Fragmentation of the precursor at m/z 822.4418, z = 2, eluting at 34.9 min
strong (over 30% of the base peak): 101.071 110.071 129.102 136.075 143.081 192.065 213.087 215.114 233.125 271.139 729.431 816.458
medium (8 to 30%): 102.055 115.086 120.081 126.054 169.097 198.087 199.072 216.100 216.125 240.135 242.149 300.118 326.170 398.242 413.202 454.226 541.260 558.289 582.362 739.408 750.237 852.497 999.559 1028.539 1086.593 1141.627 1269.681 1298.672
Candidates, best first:
#1 AAQPATKALFSPDIQS-[-0.9840] | 99%
Modified residues: amidation on the C-terminus
Bonds covered: 8 of 15
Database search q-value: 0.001
Measured neutral mass: 1642.869 Da
Residues the ladder does not order: P4-A8, P12-D13, Q15-S16
What each peak is: 101.07 immonium Q, 115.09 a2, 120.08 immonium F, 143.08 b2, 215.11 y2-H2O, 216.10 y2-NH3, 233.13 y2, 271.14 b3, 300.12 internal-SPD, 326.17 internal-PDI, 398.24 internal-PATK, 413.20 internal-SPDI, 454.23 internal-PDIQ, 541.26 y5-NH3, 558.29 y5, 582.36 internal-PATKAL, 739.41 b8, 852.50 b9, 999.56 b10, 1086.59 b11, 1298.67 b13

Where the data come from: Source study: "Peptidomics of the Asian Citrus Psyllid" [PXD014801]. The sample analysed here came from Diaphorina citri. The peptides were analyzed without enzymatic digestion. MS/MS acquired on Orbitrap Fusion Lumos.